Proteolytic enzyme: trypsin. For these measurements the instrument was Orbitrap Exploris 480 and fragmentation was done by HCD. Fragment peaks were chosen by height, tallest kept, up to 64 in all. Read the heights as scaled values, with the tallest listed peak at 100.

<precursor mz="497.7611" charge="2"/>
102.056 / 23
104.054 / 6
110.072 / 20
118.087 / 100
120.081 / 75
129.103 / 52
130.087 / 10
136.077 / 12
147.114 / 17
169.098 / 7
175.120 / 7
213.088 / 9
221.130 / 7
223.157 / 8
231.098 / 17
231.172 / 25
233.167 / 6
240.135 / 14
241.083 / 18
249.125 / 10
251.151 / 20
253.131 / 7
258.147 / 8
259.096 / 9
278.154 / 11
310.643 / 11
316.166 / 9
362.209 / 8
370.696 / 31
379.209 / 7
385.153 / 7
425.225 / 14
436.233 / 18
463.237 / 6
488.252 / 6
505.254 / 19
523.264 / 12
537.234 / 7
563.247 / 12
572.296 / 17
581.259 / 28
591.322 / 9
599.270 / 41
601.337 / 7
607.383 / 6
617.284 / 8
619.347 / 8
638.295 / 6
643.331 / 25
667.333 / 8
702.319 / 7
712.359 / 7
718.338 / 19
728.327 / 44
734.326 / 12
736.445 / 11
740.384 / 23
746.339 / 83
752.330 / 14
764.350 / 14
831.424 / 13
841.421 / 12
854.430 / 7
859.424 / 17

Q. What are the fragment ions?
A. y1 118.087, y2 231.172, y5 607.383, b2 259.096, b5 617.284, b6 764.350, b2-H2O 241.083, b5-H2O 599.270, b6-H2O 746.339, b7-H2O 859.424, a1 102.056, a2 231.098, internal-TFL 362.209, imm F 120.081

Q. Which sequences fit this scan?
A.
1. EEEKTFLV: near certain
Further peaks fit a co-eluting peptide: HLAGGSDGGPAFFMK (3+), giving y1 147.114, b2 251.151, y2 278.154, b4 379.209, y3 425.225, b5 436.233, b6 523.264, y4 572.296, b7 638.295, y5 643.331, y6 740.384, y8 854.430